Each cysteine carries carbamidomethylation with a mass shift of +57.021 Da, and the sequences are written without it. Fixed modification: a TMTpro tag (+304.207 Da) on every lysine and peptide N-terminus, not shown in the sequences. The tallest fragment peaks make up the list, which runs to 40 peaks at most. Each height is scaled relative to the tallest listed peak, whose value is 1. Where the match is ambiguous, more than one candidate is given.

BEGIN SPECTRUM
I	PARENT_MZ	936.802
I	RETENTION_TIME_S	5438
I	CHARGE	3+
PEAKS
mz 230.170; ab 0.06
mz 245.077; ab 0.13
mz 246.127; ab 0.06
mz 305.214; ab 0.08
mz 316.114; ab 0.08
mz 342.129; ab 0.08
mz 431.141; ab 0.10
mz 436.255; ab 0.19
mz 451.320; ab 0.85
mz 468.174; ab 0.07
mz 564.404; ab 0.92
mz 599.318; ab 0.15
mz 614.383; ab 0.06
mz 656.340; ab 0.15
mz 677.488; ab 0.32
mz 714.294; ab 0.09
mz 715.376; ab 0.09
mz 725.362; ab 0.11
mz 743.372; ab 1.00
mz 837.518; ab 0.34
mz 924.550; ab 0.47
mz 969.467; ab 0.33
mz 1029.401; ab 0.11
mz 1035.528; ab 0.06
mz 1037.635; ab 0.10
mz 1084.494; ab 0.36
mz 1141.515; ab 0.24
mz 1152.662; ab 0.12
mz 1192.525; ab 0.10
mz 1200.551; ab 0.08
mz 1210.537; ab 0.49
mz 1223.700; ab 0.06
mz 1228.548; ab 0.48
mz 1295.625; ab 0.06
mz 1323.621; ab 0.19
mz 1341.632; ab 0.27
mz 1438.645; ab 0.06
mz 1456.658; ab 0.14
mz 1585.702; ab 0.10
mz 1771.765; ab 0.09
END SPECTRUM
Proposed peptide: MYGSPEDGSIDEADLSCILK
Confidence: near certain
Modifications: only the fixed ones
Chemical formula: C108[13C]14H196N24[15N]4O42S2
Calculated mass: 2807.3854 Da
Bonds covered: 18 of 19
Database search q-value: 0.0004
Precursor neutral mass: 2807.384 Da
Order not shown by the fragments: P5-E6
Peak annotations: 245.077 = int. ED, 305.214 = cleaved tag, 316.114 = int. DEA, 342.129 = int. PED, 431.141 = int. DEAD, 436.255 = b1+, 451.320 = y1+, 564.404 = y2+, 599.318 = b2+, 656.340 = b3+, 677.488 = y3+, 715.376 = a4+, 725.362 = b4-H2O+, 743.372 = b4+, 837.518 = y4+, 924.550 = y5+, 969.467 = b6+, 1037.635 = y6+, 1084.494 = b7+, 1141.515 = b8+, 1152.662 = y7+, 1200.551 = a9+, 1210.537 = b9-H2O+, 1223.700 = y8+, 1228.548 = b9+, 1323.621 = b10-H2O+, 1341.632 = b10+, 1438.645 = b11-H2O+, 1456.658 = b11+, 1585.702 = b12+, 1771.765 = b14+

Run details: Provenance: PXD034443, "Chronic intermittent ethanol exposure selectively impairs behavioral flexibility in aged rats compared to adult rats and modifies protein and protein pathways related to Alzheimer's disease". Sampled organism(s): Rattus norvegicus. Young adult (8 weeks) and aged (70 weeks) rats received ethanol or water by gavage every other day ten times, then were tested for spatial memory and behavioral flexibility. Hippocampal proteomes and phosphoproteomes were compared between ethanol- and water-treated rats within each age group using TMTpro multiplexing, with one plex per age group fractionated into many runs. Sample conditions: material: hippocampus; time: young adult (8 weeks old at start); tmt mix: ethanol gavage and water gavage rats; fraction: 19. The proteins underwent trypsin digestion. Acquisition instrument: Q Exactive HF.